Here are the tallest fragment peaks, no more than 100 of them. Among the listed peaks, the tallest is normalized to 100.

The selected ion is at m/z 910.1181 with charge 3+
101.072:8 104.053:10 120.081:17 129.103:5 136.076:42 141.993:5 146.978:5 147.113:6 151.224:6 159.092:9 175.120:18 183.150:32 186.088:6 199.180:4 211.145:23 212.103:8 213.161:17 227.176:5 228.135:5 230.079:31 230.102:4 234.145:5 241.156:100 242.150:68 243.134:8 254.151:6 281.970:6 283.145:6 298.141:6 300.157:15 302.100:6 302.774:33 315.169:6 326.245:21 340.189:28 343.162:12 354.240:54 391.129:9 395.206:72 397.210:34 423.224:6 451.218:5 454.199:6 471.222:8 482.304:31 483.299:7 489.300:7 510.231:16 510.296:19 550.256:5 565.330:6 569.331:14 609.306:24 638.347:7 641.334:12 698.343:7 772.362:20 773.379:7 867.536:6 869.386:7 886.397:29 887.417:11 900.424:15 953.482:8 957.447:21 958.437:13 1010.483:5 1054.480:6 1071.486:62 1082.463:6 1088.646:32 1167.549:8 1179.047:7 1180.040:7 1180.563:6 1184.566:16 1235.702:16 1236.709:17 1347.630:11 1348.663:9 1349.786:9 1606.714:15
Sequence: [Formyl]-VILQPLEGIMGSDYINANYVDGYR
Confidence: fairly confident
Matched intensity: 68%
Backbone bonds with an ion: 15 of 23
Observed mass: 2727.332 Da
Annotated peaks:
- 175.12: y1
- 395.21: y3
- 510.23: y4
- 609.31: y5
- 772.36: y6
- 886.40: y7
- 957.45: y8
- 1071.49: y9
- 1184.57: y10
- 1347.63: y11
- 1606.71: y14
- 869.39: y15++
- 241.16: b2
- 354.24: b3
- 482.30: b4
- 1054.48: y9-NH3
- 1167.55: y10-NH3
- 1179.05: y21-H2O++
- 213.16: a2
- 326.25: a3
- 183.15: internal-PL-CO
- 186.09: internal-NA
- 199.18: internal-IL-CO
- 211.15: internal-PL
- 227.18: internal-IL
- 228.14: internal-IN
- 242.15: internal-LQ
- 243.13: internal-LE
- 300.16: internal-LEG
- 340.19: internal-PLE
- 391.13: internal-MGSD
- 397.21: internal-PLEG
- 510.30: internal-PLEGI
- 641.33: internal-PLEGIM
- 101.07: Q immonium
- 104.05: M immonium
- 136.08: Y immonium

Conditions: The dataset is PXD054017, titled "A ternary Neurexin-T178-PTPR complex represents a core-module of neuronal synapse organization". Organisms in this study: Mus musculus and Rattus norvegicus. The digesting enzyme was trypsin. Precursors were fragmented using HCD.